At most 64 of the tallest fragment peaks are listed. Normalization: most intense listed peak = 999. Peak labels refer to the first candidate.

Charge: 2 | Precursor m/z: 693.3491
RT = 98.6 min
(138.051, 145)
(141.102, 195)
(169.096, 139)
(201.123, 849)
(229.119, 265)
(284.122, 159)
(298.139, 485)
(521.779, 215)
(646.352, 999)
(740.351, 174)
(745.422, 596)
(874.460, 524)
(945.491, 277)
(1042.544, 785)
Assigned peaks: {"y6": 646.352, "y7": 745.422, "y8": 874.460, "y9": 945.491, "y10": 1042.544, "y10²⁺": 521.779, "b2": 229.119, "b7": 740.351, "a2": 201.123, "int. PA-CO": 141.102, "int. PA": 169.096, "int. DPA": 284.122, "int. PAE": 298.139}
Interpretation: DLDPAEVSAALER
Certainty: 99%
Elemental formula: C58H96N16O23 | Monoisotopic mass: 1384.6834 Da | Share of listed intensity explained: 97% | Organism: Chlamydomonas reinhardtii | Order not shown by the fragments: D1-L2, S8-R13

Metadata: The biological material was derived from Chlamydomonas reinhardtii. Recorded for this sample: material: soluble secretome of mating gametes; extract: SDS-PAGE gel slice, tryptic digest. Peptides were produced with trypsin as the protease. The mass spectrometer was Orbitrap Fusion.